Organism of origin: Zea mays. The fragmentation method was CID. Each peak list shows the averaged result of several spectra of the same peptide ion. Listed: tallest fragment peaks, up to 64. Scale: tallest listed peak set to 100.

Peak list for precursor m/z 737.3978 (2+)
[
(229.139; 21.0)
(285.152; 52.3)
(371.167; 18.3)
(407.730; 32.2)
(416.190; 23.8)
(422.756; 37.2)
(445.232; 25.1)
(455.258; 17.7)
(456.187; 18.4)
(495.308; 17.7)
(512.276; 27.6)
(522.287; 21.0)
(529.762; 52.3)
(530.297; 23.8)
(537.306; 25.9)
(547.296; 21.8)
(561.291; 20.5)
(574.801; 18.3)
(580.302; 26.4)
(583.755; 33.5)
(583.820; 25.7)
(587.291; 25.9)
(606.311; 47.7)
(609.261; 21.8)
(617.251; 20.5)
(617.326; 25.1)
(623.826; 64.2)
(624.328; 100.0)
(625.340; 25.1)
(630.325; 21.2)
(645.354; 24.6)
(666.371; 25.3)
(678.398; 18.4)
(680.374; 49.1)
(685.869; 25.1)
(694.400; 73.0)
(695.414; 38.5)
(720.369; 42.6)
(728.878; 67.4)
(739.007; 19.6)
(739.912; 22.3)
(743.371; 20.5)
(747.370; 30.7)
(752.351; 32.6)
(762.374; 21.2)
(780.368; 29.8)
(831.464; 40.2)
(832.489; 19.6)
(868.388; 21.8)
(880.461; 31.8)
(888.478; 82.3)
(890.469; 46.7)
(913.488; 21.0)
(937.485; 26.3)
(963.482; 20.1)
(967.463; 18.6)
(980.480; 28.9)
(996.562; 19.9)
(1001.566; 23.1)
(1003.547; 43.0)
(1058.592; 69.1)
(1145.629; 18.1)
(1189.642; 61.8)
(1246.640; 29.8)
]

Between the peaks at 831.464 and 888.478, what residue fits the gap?
The gap comes to 57.014. The residue that fits is glycine (G), residue mass 57.021.

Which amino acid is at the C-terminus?
That is lysine (K).

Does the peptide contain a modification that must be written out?
No, none to report.

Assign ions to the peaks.
694.400,y6
831.464,y7
888.478,y8
1001.566,y9
1058.592,y10
1189.642,y11
1246.640,y12
623.826,y12^2
680.374,y13^2
285.152,b3
416.190,b4
780.368,b8
980.480,b10
547.296,b11^2
407.730,y7-17^2
456.187,b5-17
762.374,b8-18
963.482,b10-17
728.878,p-17^2
695.414,y6 iso1

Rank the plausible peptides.
NLGMGLGHSLLAYK (99%)

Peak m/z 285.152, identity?
It is b3 at m/z 285.152: the first 3 residues (NLG), charge 1+.